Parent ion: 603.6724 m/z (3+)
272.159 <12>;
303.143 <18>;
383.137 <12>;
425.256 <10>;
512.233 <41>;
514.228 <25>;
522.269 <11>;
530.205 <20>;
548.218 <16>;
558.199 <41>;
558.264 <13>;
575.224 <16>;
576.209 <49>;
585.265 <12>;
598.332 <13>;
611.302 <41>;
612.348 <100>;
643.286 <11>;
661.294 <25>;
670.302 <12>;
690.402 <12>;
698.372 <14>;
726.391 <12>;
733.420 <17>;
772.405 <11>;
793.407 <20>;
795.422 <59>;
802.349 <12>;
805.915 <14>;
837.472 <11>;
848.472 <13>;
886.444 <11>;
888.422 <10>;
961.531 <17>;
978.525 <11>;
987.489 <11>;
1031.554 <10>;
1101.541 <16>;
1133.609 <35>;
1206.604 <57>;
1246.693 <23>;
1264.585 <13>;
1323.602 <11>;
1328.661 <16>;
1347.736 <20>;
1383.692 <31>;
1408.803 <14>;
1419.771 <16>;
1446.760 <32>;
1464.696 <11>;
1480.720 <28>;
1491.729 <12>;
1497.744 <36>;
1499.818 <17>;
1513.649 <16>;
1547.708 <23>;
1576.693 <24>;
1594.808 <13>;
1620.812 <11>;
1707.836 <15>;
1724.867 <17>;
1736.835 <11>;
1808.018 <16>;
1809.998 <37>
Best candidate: KYVATLGVEVHPLVFH
Certainty: 80%
Other possibilities: another sequence or form - 20%
Precursor neutral mass: 1807.995 Da
Ions assigned: y5+ at 612.35 | y10+ at 1133.61 | y11+ at 1246.69 | y12+ at 1347.74 | y2+ at 303.14 | b9+ at 961.53 | y14-H2O+ at 1499.82 | b7+ at 733.42 | y7+ at 848.47

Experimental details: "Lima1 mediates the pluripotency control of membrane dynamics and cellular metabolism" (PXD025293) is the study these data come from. Source organism: Mus musculus. Conditions of this sample: treatment: proximity-dependent biotinylation of Lima1 interactors; extract: anti-biotin antibody enrichment of biotinylated peptides. Proteins were cut into peptides with trypsin. What were the spectra measured on? timsTOF Pro. Fragments with a clear isotope pattern were recalculated as singly charged ions.